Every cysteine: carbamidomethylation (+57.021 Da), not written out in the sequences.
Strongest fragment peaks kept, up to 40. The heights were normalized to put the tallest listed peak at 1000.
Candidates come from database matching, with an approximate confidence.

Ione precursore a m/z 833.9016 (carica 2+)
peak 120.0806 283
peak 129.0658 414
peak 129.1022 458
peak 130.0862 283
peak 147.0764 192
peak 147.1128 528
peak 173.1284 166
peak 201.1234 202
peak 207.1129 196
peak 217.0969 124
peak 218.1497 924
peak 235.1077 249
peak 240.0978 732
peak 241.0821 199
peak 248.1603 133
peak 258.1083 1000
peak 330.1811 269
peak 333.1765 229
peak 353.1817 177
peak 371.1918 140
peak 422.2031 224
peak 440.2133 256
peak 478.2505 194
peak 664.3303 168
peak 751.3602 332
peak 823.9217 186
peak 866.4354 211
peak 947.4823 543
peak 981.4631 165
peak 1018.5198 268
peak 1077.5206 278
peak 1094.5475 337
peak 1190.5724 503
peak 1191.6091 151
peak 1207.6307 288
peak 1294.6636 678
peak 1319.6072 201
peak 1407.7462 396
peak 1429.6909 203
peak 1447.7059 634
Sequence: FSLEGDAPVSWTETK
Confidence: 99%
Not ruled out: none
Mods: none
Chemical formula: C75H111N17O26
Calculated monoisotopic mass: 1665.7886 Da
Error: +0.0 ppm
Explained intensity: 36%
Bonds covered: 10 of 14
Organism: Homo sapiens
Order not fixed by the main ion series: F1-S2, G5-D6, P8-V9, T12-E13
Explained peaks:
y_1+ +K: 147.1128
y_2+ +T: 248.1603
y_4+ +TE: 478.2505
y_5+ +W: 664.3303
y_6+ +S: 751.3602
y_8+ +PV: 947.4823
y_9+ +A: 1018.5198
y_11+ +GD: 1190.5724
y_12+ +E: 1319.6072
b_2+ +FS: 235.1077
y_1-H2O+: 129.1022
y_1-NH3+: 130.0862
b_2-H2O+: 217.0969
b_3-H2O+: 330.1811
a_2+: 207.1129
F immonium: 120.0806
Probably co-isolated: EQLSLLDRFTEDAK [z=2] - y_2+ 218.1497, b_2+ 258.1083, y_3+ 333.1765, b_3+ 371.1918, y_7+ 866.4354, y_8+ 981.4631, y_9+ 1094.5475, y_10+ 1207.6307, y_11+ 1294.6636, y_12+ 1407.7462, b_12+ 1447.7059

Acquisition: The biological material was derived from Homo sapiens. Conditions of this sample: clinical group: histologically normal; time: adult; material: pancreas; extract: basic reversed-phase peptide fractionation; method: basic reversed-phase fractionation, LTQ Orbitrap Elite; fraction: 12. The protein sample was treated with trypsin for digestion. The fragmentation method was HCD.